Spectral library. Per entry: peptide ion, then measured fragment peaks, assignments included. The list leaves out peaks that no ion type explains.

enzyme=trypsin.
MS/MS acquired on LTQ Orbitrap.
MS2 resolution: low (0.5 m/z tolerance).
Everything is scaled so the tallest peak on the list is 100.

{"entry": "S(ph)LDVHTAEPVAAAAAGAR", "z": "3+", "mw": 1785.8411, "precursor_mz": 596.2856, "productMz": [707.42, 742.82, 587.62, 693.78, 671.85, 303.21, 578.05, 771.32, 445.26, 427.71, 374.31, 658.53, 734.12, 915.43, 622.95, 635.28, 810.46, 246.27, 722.45], "rel_int": [100, 84, 53, 51, 49, 41, 38, 29, 28, 28, 26, 14, 11, 9, 9, 9, 6, 6, 6], "assignment": ["b14²⁺", "b15²⁺", "b12-H3PO4²⁺ or y7", "b15-H3PO4²⁺", "b13²⁺", "y3", "y13²⁺", "b16²⁺", "y5", "y10²⁺", "y4", "y8 or b14-H3PO4²⁺", "b15-H2O²⁺", "b8-H2O", "b13-H3PO4²⁺", "b6-H3PO4", "y17²⁺", "y2", "b16-H3PO4²⁺"]}
How sure: high, 85%
Close rivals: SLDVHT(ph)AEPVAAAAAGAR (very low, 10%)

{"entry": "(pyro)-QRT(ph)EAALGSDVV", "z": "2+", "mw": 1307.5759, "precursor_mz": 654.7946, "productMz": [645.56, 596.19, 833.31, 720.23, 1092.46, 816.46, 589.32, 476.18, 702.40, 977.46, 1191.59, 458.32, 703.45, 978.37, 649.27], "rel_int": [100, 47, 45, 28, 24, 22, 17, 14, 9, 9, 8, 5, 5, 2, 2], "assignment": ["p-H2O²⁺", "b11²⁺", "b7", "b6", "b10", "b7-NH3", "y6", "y5", "b6-H2O", "b9", "b11", "y5-H2O", "b6-H2O+i", "b9+i", "b5"]}
How sure: very high, 99%

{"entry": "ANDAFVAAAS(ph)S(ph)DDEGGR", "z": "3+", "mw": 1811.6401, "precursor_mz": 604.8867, "productMz": [478.26, 513.73, 760.41, 689.21, 647.75, 765.41, 618.14, 289.19, 491.70, 549.37, 762.86, 533.21, 742.47, 721.34, 672.33, 831.24, 418.25, 583.25, 717.32, 671.33, 598.43, 355.16], "rel_int": [100, 85, 72, 61, 60, 57, 52, 45, 41, 39, 35, 35, 32, 30, 28, 24, 22, 19, 18, 17, 16, 15], "assignment": ["y9-H3PO4²⁺", "y10-H3PO4²⁺", "b8", "b7", "y12²⁺", "y15-H3PO4²⁺", "b6", "y3", "y8²⁺", "y11-H3PO4²⁺", "b14²⁺", "y5", "b15-H3PO4²⁺", "y13²⁺", "b7-NH3 or y13-H3PO4²⁺", "b9", "y4", "b11²⁺", "y7-H3PO4", "b7-H2O", "y11²⁺", "b4-NH3"]}
How sure: very high, 99%